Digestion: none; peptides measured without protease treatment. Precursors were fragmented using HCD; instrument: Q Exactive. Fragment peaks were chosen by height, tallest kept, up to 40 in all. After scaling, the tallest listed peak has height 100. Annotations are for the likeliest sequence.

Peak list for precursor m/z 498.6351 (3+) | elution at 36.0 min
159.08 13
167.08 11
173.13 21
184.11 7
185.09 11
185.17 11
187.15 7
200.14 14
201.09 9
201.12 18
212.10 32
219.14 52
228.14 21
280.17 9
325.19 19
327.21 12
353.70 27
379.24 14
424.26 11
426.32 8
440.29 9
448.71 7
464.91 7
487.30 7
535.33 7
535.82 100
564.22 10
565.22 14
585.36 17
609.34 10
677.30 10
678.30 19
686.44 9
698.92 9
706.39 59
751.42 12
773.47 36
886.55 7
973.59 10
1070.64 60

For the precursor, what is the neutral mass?
Computed: 1492.883 Da. Method: (m/z − 1.00728) × 3.

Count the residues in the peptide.
14 residues in total.

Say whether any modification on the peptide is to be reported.
No, none.

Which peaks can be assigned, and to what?
y6 686.44, y7 773.47, y8 886.55, y9 973.59, y9^2 487.30, y10 1070.64, y10^2 535.82, y11^2 585.36, y13^2 698.92, b2 212.10, b3 325.19, b4 424.26, a2 184.11, internal-PS-H2O 167.08, internal-SI-CO 173.13, internal-PS 185.09, internal-NL-CO 200.14, internal-SI 201.12, internal-NL 228.14, internal-NLV 327.21

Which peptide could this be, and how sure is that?
PNLVPSISNKRIVG
How sure: confident, 99%
Other contenders: -